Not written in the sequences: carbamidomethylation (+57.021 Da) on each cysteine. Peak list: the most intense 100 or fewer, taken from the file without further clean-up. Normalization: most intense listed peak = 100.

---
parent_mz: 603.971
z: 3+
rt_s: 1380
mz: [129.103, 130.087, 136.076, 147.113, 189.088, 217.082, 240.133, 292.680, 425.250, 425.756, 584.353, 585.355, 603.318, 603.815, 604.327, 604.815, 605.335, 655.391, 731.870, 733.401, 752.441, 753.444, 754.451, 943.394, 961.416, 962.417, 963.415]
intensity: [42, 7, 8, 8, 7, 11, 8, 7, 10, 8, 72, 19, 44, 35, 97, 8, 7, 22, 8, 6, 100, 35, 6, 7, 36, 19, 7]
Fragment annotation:
- y5, 584.353
- y5^2, 292.680
- y6, 655.391
- y7, 752.441
- y8^2, 425.250
- b2, 217.082
- b9, 961.416
- b9-18, 943.394
- a2, 189.088
- y8^2 iso1, 425.756
- y5 iso1, 585.355
- y7 iso1, 753.444
- y7 iso2, 754.451
- b9 iso1, 962.417
- b9 iso2, 963.415
Proposed peptide: TDEKVDESGPPAPSKPR
Est. probability: 90%
Alternative assignments: none found
Formula: C76H124N22O29; Calculated monoisotopic mass: 1808.8905 Da; Matched intensity: 57%; Bonds covered: 5 of 16; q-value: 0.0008; Source protein: Sister chromatid cohesion protein PDS5 homolog A (PDS5A, Q29RF7); Protein positions: 1253-1269; Species: Homo sapiens; Order taken from the database: T1-D2, E3-G9, P13-R17

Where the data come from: Organism(s): Homo sapiens. Conditions of this sample: strain: M9-ENL1; material: cell lysate; extract: neutravidin pull-down with biotinylated micheliolide probe. The protease used was trypsin. Instrument: Q Exactive Plus, HCD.